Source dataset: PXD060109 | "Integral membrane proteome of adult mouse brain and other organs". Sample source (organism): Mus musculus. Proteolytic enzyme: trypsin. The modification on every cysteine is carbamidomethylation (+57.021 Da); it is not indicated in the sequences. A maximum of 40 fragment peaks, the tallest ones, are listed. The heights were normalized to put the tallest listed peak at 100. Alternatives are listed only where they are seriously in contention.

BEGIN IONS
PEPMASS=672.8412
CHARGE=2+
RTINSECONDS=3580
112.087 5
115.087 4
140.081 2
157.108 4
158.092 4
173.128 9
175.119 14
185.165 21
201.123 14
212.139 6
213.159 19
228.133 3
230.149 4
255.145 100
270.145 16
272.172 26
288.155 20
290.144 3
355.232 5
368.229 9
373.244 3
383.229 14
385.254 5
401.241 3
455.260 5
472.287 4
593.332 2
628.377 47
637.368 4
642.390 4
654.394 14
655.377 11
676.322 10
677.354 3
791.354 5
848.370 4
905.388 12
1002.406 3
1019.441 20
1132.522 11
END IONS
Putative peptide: LVINGGN[Deamidated]GTVEDR
Estimated probability: 99%
PTMs: deamidation on N7; Calculated monoisotopic mass: 1343.6681 Da; Mass error: -0.2 ppm; Matched intensity: 29%; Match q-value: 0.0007; From protein: CD44 antigen (Cd44, P15379); Protein positions: 718-730; Species: Mus musculus; Neutral mass: 1343.668 Da
Marked peaks: 175.119 [y1]; 290.144 [y2]; 676.322 [y6]; 791.354 [y7]; 848.370 [y8]; 905.388 [y9]; 1019.441 [y10]; 1132.522 [y11]; 213.159 [b2]; 157.108 [y1-18]; 158.092 [y1-17]; 1002.406 [y10-17]; 185.165 [a2]; 112.087 [imm. R-17]